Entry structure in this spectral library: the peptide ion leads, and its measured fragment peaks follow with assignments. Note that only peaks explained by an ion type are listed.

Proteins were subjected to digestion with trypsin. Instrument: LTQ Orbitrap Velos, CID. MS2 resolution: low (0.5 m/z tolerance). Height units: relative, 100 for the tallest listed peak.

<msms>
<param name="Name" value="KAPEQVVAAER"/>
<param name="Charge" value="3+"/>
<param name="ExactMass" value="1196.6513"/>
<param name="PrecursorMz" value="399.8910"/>
<mzs>273.2 304.2 322.9 327.2 375.2 376.8 412.3 446.3 545.4 554.4 635.4 644.4 653.4 752.5</mzs>
<intensities>20 6 5 39 30 100 19 77 32 17 5 5 38 5</intensities>
<ion>"y(5)(2+)" "y(2)" "y(6)(2+)" "b(6)(2+)" "y(3)" "b(7)(2+)" "b(8)(2+)" "y(4)" "y(5)" "b(5)" "b(6)-H2O" "y(6)" "b(6)" "b(7)"</ion>
</msms>
Estimated probability: 99%

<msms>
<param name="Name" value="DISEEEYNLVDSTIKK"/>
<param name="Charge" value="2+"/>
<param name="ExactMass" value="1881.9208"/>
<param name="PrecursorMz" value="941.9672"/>
<mzs>576.3 691.4 719.9 790.5 791.5 828.1 866.4 884.6 903.7 1000.6 1017.6 1018.6 1093.6 1163.7 1180.7 1181.8 1192.5 1307.6 1309.7 1310.7 1438.9 1654.8</mzs>
<intensities>58 38 14 30 16 100 11 51 38 11 43 16 25 13 58 29 13 14 35 18 19 14</intensities>
<ion>"y(5)" "y(6)" "y(12)(2+)" "y(7)" "y(7)+i" "y(14)(2+)" "b(7)" "y(15)(2+)" "y(8)" "y(9)-NH3" "y(9)" "y(9)+i" "b(9)" "y(10)-NH3" "y(10)" "y(10)+i" "b(10)" "b(11)" "y(11)" "y(11)+i" "y(12)" "y(14)"</ion>
</msms>
Estimated probability: 99%

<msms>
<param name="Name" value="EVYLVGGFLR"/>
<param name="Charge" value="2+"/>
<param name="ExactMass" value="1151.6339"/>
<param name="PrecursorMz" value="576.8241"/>
<mzs>201.2 229.1 288.2 374.1 392.1 435.3 462.8 487.2 492.3 493.4 505.2 549.3 550.3 567.9 586.3 587.4 604.3 605.3 643.3 648.4 649.4 661.4 700.4 761.5 762.5 924.5 925.5 978.5</mzs>
<intensities>2 2 3 7 5 3 8 38 13 2 13 100 12 3 13 2 21 3 5 39 7 6 3 12 2 16 5 2</intensities>
<ion>"a(2)" "b(2)" "y(2)" "b(3)-H2O" "b(3)" "y(3)" "y(8)(2+)" "b(4)-H2O" "y(4)" "y(4)+i" "b(4)" "y(5)" "y(5)+i" "precursor-H2O(2+)" "b(5)-H2O" "b(5)-H2O+i" "b(5)" "b(5)+i" "b(6)-H2O" "y(6)" "y(6)+i" "b(6)" "b(7)-H2O" "y(7)" "y(7)+i" "y(8)" "y(8)+i" "b(9)"</ion>
</msms>
Estimated probability: 99%